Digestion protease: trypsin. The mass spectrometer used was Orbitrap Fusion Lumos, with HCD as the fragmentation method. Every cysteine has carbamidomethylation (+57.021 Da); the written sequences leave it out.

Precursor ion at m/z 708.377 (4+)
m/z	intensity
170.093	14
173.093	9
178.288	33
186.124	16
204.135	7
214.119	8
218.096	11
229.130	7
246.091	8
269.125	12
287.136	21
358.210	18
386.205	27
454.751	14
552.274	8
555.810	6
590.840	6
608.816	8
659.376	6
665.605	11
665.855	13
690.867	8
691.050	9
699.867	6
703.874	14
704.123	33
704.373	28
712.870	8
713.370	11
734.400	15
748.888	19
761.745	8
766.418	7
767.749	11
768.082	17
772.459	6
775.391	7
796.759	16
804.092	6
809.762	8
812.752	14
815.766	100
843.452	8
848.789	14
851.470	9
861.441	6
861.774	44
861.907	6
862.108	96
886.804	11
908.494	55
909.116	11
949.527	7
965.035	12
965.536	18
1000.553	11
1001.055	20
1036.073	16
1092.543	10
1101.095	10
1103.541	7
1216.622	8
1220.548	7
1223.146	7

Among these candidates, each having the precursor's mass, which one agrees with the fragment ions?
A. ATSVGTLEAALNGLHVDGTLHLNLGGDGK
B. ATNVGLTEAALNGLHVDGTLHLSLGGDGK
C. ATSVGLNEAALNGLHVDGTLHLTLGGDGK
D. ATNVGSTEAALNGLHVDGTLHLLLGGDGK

D
Matched b and y ion counts: 3 for A, 9 for B, 3 for C and 20 for D.

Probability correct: 99%
Annotated peaks: 815.766 y25+++, 908.494 y18++, 704.123 precursor-NH3++++, 704.373 precursor-NH3++++ M+1, 386.205 b4+, 287.136 b3+, 1001.055 y20++ M+1, 965.536 y19++ M+1, 358.210 a4+, 768.082 y23+++ M+1, 796.759 y24+++, 186.124 y2-H2O+, 1036.073 y21++, 848.789 y26+++, 703.874 precursor-H2O++++, 269.125 b3-H2O+, 965.035 y19++, 886.804 y27+++, 1000.553 y20++, 767.749 y23+++, 691.050 y21+++, 173.093 b2+, 851.470 y17++, 214.119 internal NV, 204.135 y2+, 766.418 y15++, 1223.146 y25++, 659.376 y7+, 772.459 y8+, 590.840 y12++